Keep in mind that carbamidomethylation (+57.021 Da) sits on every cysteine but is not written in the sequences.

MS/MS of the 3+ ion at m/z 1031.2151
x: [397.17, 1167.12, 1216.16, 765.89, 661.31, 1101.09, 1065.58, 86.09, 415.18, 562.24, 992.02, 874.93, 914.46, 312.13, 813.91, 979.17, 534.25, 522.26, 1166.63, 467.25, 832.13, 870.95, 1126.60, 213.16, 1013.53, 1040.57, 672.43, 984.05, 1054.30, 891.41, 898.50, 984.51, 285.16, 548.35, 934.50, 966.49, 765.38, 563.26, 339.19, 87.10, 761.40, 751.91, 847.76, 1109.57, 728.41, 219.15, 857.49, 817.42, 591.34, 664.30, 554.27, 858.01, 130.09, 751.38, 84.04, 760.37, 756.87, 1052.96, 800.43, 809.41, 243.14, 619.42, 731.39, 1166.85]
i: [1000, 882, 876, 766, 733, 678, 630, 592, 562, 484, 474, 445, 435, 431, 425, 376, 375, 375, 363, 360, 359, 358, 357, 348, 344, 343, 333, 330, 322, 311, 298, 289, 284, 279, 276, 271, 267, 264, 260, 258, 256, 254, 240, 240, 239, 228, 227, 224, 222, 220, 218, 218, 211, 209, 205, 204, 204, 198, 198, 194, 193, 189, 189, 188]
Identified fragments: y8 at 898.50 | y15++ at 857.49 | y19++ at 1065.58 | y20++ +A at 1101.09 | y21++ +M at 1166.63 | y22++ +V at 1216.16 | b4 at 415.18 | b5 +F at 562.24 | b6 +V at 661.31 | b7 +V at 760.37 | b8 +M at 891.41 | y1-NH3 at 130.09 | b4-H2O at 397.17 | a5 at 534.25 | E-H2O immonium at 84.04 | L/I immonium at 86.09
Candidate sequences: {"[+27.9949]-GISEFVVMAADTEPLEILLHLPLLAEDK": "30%", "GIS[+27.9949]EFVVMAADTEPLEILLHLPLLAEDK": "5%"}
The fragments leave the site open.
Precursor neutral mass: 3090.623 Da

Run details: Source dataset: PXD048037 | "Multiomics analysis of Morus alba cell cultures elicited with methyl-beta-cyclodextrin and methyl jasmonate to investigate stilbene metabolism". This one is from Morus alba. Lyophilized cells washed, phenol protein extraction, methanol/ammonium acetate precipitation, trypsin digestion, C18 cleanup; Agilent 1290 UHPLC with AdvanceBio Peptide mapping column, 3-40% ACN gradient, 6550 iFunnel Q-TOF, Auto MS/MS top 20, label-free. Sample details: material: suspension culture cells; extract: total protein, phenol extraction, tryptic digest; treatment: control (unelicited); time: 24 h. The protein sample was treated with trypsin for digestion. Mass spectrometer: 6550 iFunnel Q-TOF LC/MS. Fragmentation method: CID.